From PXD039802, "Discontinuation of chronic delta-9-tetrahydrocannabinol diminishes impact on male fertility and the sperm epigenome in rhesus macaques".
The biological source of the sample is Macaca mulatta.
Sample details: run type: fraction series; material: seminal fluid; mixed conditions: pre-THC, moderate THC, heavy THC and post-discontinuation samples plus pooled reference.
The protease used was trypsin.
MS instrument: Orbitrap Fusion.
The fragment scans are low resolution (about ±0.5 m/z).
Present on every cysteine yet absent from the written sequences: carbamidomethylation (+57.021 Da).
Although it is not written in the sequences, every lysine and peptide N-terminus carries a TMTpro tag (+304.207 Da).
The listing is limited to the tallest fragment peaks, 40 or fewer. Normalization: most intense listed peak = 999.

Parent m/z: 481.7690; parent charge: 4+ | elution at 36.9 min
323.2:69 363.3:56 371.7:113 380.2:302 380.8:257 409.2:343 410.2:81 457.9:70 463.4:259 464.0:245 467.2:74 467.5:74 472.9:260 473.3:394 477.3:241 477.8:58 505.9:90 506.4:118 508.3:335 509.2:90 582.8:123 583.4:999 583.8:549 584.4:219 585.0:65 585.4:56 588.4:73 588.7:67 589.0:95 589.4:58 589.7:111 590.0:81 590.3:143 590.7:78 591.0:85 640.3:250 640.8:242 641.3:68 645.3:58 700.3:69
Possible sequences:
  SKEPDNHVYAR: confident, 99%
Modified residues: only the fixed ones; Molecular formula: C72[13C]14H136N20[15N]4O25; Share of listed intensity explained: 42%; Bonds covered: 4 of 10; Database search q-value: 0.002; From protein: Glutathione hydrolase (LOC700936, A0A5F7ZVA7); Position in protein: 25-35; Species: Macaca mulatta; Measured neutral mass: 1923.047 Da; Termini: one end was not made by the enzyme; Residues whose order the peaks leave open: S1-D5, Y9-R11
What each peak is:
409.2  y3 +YAR
508.3  y4 +V
645.3  y5 +H
323.2  y5++
380.2  y6++ +N
583.4  b5++
640.3  b6++ +N
473.3  b7+++ +H
410.2  y3 isotope
509.2  y4 isotope